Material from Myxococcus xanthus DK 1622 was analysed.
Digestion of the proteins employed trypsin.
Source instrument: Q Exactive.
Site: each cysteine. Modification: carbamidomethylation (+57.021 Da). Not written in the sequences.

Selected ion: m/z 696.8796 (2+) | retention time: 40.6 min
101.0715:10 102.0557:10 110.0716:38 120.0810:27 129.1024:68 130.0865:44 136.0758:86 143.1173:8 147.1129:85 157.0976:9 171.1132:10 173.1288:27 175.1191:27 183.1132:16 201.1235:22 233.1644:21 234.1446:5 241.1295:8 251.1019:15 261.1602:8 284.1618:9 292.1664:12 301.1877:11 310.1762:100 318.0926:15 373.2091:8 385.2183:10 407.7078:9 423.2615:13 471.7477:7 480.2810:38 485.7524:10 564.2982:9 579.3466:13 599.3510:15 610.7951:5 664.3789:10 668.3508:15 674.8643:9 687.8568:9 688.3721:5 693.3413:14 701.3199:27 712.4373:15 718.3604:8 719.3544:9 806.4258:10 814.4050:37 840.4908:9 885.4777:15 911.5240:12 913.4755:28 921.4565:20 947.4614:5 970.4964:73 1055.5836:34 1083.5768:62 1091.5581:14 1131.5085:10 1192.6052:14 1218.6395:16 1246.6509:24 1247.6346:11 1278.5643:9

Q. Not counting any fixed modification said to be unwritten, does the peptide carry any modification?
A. Negative.

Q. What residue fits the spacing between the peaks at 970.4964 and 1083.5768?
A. Subtraction gives 113.0804, which matches the residue mass of leucine or isoleucine (L/I) (113.0841).

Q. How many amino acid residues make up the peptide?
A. 13 residues.

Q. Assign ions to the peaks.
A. {"102.0557": "immonium E", "129.1024": "y(1)-H2O", "130.0865": "y(1)-NH3", "136.0758": "immonium Y", "143.1173": "GL-CO internal", "147.1129": "y(1)", "157.0976": "VG internal", "171.1132": "GL internal", "241.1295": "b(2)-NH3", "292.1664": "y(2)-H2O", "310.1762": "y(2)", "407.7078": "b(8)(2+)", "423.2615": "y(3)", "480.2810": "y(4)", "485.7524": "b(10)(2+)", "579.3466": "y(5)", "688.3721": "prec-NH3(2+)", "701.3199": "b(7)", "814.4050": "b(8)", "885.4777": "a(9)", "913.4755": "b(9)", "970.4964": "b(10)", "1055.5836": "a(11)", "1083.5768": "b(11)", "1246.6509": "b(12)"}

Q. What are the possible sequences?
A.
#1 TREGGAELVGLYK, probability 99%
Another precursor seems to contribute: SDDYAQIAVQGPK (2+, m/z 696.34): y(3) 301.1877, b(3) 318.0926, y(6) 599.3510, y(7) 712.4373, y(8) 840.4908